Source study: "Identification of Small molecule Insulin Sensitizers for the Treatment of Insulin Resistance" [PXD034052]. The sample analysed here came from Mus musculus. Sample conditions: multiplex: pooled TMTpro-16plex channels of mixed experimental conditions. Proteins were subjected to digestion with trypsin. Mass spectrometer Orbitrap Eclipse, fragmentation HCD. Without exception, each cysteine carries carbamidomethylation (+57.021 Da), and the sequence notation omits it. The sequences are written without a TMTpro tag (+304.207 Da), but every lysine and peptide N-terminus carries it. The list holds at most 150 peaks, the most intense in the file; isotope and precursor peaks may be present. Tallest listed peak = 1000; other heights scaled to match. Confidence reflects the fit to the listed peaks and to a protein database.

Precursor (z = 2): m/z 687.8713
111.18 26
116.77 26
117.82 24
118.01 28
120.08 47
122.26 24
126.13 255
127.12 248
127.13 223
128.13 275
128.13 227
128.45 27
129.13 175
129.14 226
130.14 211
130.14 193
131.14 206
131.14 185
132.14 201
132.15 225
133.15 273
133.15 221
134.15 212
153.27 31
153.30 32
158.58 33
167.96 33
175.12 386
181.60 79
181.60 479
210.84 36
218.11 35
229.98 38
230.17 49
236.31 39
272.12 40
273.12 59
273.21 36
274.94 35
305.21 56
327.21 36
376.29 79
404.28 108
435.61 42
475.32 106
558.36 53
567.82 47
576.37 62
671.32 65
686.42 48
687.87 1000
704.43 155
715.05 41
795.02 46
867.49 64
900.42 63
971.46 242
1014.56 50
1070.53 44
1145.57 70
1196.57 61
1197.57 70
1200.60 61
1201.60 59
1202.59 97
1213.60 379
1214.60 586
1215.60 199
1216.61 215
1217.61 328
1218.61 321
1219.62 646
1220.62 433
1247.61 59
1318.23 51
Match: VATQYFADR
P(correct): 99%
Runners-up: none close
Molecular formula: C56[13C]7H96N14[15N]2O18; Intensity explained: 55%; Backbone bonds with an ion: 7 of 8; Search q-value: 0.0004; Precursor neutral mass: 1373.728 Da; Specificity: one end was not made by the enzyme
Peak assignments: 120.08 imm(F); 126.13 tag reporter; 127.12 tag reporter; 127.13 tag reporter; 128.13 tag reporter; 128.13 tag reporter; 129.13 tag reporter; 129.14 tag reporter; 130.14 tag reporter; 130.14 tag reporter; 131.14 tag reporter; 131.14 tag reporter; 132.14 tag reporter; 132.15 tag reporter; 133.15 tag reporter; 133.15 tag reporter; 134.15 tag reporter; 175.12 y1; 273.12 y2-NH3; 305.21 cleaved tag; 376.29 a1; 404.28 b1; 475.32 b2; 558.36 b3-H2O; 576.37 b3; 671.32 y5; 687.87 parent 2+; 704.43 b4; 867.49 b5; 900.42 y7; 971.46 y8; 1014.56 b6